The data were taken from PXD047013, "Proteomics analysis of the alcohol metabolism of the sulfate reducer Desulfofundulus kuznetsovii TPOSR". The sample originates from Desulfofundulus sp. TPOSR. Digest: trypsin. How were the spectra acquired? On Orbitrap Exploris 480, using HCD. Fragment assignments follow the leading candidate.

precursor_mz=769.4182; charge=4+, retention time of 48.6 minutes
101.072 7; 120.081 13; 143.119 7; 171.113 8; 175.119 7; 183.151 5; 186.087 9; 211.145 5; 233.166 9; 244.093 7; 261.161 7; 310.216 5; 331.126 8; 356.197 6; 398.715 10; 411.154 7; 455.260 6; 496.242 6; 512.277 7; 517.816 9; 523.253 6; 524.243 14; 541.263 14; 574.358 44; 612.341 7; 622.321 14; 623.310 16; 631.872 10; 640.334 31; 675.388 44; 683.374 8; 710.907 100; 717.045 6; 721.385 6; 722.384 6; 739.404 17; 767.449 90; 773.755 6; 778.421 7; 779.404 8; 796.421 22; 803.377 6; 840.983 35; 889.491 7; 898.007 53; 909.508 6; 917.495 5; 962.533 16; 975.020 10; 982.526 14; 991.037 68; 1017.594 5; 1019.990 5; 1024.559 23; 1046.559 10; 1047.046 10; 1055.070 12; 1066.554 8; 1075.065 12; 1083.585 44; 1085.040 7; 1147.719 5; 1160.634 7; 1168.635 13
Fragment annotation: 175.119 -> y1, 517.816 -> y9^2, 1147.719 -> y10, 574.358 -> y10^2, 631.872 -> y11^2, 675.388 -> y12^2, 710.907 -> y13^2, 767.449 -> y14^2, 840.983 -> y15^2, 898.007 -> y16^2, 962.533 -> y17^2, 991.037 -> y18^2, 1055.070 -> y19^2, 1083.585 -> y20^2, 1168.635 -> y22^2, 244.093 -> b2, 331.126 -> b3, 541.263 -> b5, 640.334 -> b6, 739.404 -> b7, 796.421 -> b8, 909.508 -> b9, 1017.594 -> y9-NH3, 889.491 -> y16-NH3^2, 982.526 -> y18-NH3^2, 1046.559 -> y19-NH3^2, 1075.065 -> y20-NH3^2, 411.154 -> b4-NH3, 523.253 -> b5-H2O, 524.243 -> b5-NH3, 622.321 -> b6-H2O, 623.310 -> b6-NH3, 721.385 -> b7-H2O, 779.404 -> b8-NH3, 101.072 -> a1, 612.341 -> a6, 143.119 -> internal GL-CO, 171.113 -> internal GL, 183.151 -> internal PL-CO, 186.087 -> internal GQ, 211.145 -> internal PL, 233.166 -> internal FL-CO, 261.161 -> internal FL, 310.216 -> internal PLV, 356.197 -> internal GLGQ, 120.081 -> Imm-F
Top candidate: QDSPLVVGLGQGENFLASDIPALLAHTRR, 99%
PTMs: none | Elemental formula: C135H220N40O42 | Precursor error: +4.2 ppm | Matched intensity: 86% | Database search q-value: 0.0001 | Source protein: Glutamine--fructose-6-phosphate aminotransferase [isomerizing] (glmS, A0A1M6E4Q7) | Residues: 174-202 | Neutral mass: 3073.644 Da